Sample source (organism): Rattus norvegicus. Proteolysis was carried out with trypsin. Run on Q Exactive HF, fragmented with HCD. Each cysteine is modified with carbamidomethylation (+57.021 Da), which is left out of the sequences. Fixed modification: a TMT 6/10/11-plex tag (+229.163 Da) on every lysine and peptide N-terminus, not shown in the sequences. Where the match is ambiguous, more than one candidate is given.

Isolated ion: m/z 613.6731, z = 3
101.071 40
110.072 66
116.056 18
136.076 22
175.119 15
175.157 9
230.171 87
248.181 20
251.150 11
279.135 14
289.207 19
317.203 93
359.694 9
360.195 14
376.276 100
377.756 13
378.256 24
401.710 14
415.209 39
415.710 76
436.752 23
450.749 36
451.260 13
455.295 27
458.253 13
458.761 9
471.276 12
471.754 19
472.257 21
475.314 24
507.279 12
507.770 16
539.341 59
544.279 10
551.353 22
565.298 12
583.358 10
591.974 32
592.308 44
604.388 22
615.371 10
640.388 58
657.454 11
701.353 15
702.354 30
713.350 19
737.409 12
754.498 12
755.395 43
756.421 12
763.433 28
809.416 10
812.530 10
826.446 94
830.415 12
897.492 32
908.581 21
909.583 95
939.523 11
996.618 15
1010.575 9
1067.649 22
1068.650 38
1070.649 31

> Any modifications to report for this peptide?
No, none.

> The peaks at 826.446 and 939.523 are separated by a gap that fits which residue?
Observed 113.077, residue mass 113.084, matched to leucine or isoleucine (L/I).

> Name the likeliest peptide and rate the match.
HLAPDHLLQICHR
Posterior probability: 0.99

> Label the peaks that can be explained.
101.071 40 imm(Q)
110.072 66 imm(H)
116.056 18 ?
136.076 22 ?
175.119 15 y1
175.157 9 ?
230.171 87 tag ion
248.181 20 ?
251.150 11 ?
279.135 14 ?
289.207 19 ?
317.203 93 ?
359.694 9 ?
360.195 14 ?
376.276 100 ?
377.756 13 ?
378.256 24 ?
401.710 14 ?
415.209 39 ?
415.710 76 ?
436.752 23 ?
450.749 36 b6²⁺
451.260 13 ?
455.295 27 ?
458.253 13 ?
458.761 9 ?
471.276 12 ?
471.754 19 ?
472.257 21 ?
475.314 24 ?
507.279 12 ?
507.770 16 ?
539.341 59 ?
544.279 10 ?
551.353 22 b3
565.298 12 ?
583.358 10 ?
591.974 32 ?
592.308 44 ?
604.388 22 ?
615.371 10 ?
640.388 58 ?
657.454 11 ?
701.353 15 ?
702.354 30 ?
713.350 19 y5
737.409 12 ?
754.498 12 ?
755.395 43 ?
756.421 12 ?
763.433 28 b5
809.416 10 y6-NH3
812.530 10 ?
826.446 94 y6
830.415 12 ?
897.492 32 ?
908.581 21 ?
909.583 95 ?
939.523 11 y7
996.618 15 ?
1010.575 9 ?
1067.649 22 ?
1068.650 38 ?
1070.649 31 ?

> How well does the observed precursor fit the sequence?
theoretical_mz=613.6718; error=+2.1 ppm.

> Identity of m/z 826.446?
m/z 826.446: y6, the last 6 residues (LQICHR), charge 1+.